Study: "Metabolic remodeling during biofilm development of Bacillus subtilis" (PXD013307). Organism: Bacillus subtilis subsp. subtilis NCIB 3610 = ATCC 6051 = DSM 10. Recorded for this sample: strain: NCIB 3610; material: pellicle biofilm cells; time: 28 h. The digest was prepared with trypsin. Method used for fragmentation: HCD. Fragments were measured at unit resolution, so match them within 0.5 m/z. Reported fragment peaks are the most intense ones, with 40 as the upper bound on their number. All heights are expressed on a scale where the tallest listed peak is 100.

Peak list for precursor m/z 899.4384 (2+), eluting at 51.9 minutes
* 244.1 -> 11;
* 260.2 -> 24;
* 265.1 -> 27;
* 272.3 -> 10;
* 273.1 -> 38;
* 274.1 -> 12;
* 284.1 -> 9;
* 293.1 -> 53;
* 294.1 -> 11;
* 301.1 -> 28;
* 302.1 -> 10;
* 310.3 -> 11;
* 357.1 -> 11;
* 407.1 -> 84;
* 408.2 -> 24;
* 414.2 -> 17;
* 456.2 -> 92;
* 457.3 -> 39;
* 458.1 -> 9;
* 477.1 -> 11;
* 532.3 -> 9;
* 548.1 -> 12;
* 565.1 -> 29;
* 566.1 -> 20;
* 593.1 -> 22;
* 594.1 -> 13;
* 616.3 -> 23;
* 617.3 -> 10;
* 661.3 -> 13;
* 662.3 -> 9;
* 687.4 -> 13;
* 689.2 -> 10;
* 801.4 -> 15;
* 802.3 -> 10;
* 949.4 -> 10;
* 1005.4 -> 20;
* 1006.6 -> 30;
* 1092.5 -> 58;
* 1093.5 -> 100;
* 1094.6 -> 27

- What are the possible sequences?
  1. YENWISGFNAC(cam)PVLK, 0.99

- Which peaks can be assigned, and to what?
  y2 (260.2) | a2 (265.1) | b2 (293.1) | b3 (407.1) | b3 iso1 (408.2) | y4 (456.2) | y4 iso1 (457.3) | a4 (565.1) | b4 (593.1) | y5 (616.3) | y5 iso1 (617.3) | y6 (687.4) | b5-NH3 (689.2) | y7 (801.4) | y9 (1005.4) | y10 (1092.5) | b9-H2O (1093.5) | b9-H2O iso1 (1094.6)

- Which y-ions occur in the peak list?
  y2, y4, y5, y6, y7, y9 and y10.

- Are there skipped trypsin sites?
  There are none.